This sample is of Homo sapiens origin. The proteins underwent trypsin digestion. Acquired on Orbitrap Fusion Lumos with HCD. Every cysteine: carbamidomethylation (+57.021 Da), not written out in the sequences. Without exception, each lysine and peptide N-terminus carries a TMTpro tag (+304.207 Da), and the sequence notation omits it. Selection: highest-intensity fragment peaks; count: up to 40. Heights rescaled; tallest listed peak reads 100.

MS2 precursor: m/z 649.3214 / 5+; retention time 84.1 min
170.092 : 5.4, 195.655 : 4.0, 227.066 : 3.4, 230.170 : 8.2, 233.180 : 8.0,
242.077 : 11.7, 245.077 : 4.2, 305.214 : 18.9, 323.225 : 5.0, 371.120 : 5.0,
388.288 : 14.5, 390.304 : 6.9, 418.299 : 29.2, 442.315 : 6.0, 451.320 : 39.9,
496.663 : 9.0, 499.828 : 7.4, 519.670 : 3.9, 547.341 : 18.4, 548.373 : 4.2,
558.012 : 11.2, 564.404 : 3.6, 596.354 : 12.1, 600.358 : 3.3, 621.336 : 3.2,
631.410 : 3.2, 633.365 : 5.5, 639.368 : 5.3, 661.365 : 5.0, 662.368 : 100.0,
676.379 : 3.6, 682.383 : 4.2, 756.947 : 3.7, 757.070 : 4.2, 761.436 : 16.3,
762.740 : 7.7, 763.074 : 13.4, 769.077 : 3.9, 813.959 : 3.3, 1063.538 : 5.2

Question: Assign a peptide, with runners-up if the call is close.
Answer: IEDVGS[Phospho]DEEDDS[Phospho]GKDKK [99%]

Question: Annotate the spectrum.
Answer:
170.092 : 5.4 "none", 195.655 : 4.0 "none", 227.066 : 3.4 "int ED-H2O", 230.170 : 8.2 "none", 233.180 : 8.0 "none",
242.077 : 11.7 "none", 245.077 : 4.2 "int ED", 305.214 : 18.9 "cleaved tag", 323.225 : 5.0 "none", 371.120 : 5.0 "none",
388.288 : 14.5 "none", 390.304 : 6.9 "a1", 418.299 : 29.2 "b1", 442.315 : 6.0 "y2 2+", 451.320 : 39.9 "y1",
496.663 : 9.0 "y5 3+", 499.828 : 7.4 "y3 2+", 519.670 : 3.9 "none", 547.341 : 18.4 "b2", 548.373 : 4.2 "none",
558.012 : 11.2 "none", 564.404 : 3.6 "none", 596.354 : 12.1 "none", 600.358 : 3.3 "none", 621.336 : 3.2 "none",
631.410 : 3.2 "none", 633.365 : 5.5 "none", 639.368 : 5.3 "none", 661.365 : 5.0 "none", 662.368 : 100.0 "b3",
676.379 : 3.6 "none", 682.383 : 4.2 "none", 756.947 : 3.7 "none", 757.070 : 4.2 "none", 761.436 : 16.3 "b4",
762.740 : 7.7 "none", 763.074 : 13.4 "none", 769.077 : 3.9 "none", 813.959 : 3.3 "none", 1063.538 : 5.2 "y10-NH3 2+"

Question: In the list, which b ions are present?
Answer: b1, b2, b3 and b4.

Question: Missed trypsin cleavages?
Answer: After K14 and K16; 2 in total.

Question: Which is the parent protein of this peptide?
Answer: Heat shock protein HSP 90-beta (HSP90AB1, P08238), residues 250 to 266 (not unique: other genes encoding it, 1).

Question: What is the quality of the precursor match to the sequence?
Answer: With a calculated m/z of 649.3230, the error comes to -2.5 ppm.